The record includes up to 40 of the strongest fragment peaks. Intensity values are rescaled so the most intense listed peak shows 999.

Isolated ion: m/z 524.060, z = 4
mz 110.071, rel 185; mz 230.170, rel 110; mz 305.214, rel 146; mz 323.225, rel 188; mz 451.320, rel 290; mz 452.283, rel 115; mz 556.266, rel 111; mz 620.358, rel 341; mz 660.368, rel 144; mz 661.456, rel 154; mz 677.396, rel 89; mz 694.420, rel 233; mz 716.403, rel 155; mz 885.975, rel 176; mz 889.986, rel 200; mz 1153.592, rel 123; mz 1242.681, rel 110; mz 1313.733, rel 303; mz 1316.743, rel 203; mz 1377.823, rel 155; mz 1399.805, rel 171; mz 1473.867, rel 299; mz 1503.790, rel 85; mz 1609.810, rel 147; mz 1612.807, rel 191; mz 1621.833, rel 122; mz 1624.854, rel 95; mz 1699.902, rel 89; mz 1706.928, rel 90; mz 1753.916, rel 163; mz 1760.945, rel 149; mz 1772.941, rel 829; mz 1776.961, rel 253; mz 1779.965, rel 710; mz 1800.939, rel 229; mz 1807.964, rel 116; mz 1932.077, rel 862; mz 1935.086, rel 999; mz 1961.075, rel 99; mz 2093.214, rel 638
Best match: unknown

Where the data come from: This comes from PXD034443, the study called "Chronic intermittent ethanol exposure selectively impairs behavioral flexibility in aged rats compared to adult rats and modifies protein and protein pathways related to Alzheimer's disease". The origin of the sample is Rattus norvegicus. Sample conditions: material: hippocampus; time: aged (70 weeks old at start); tmt mix: ethanol gavage and water gavage rats; fraction: 11. Digestion of the proteins employed trypsin. The mass spectrometer used for acquisition was Q Exactive HF.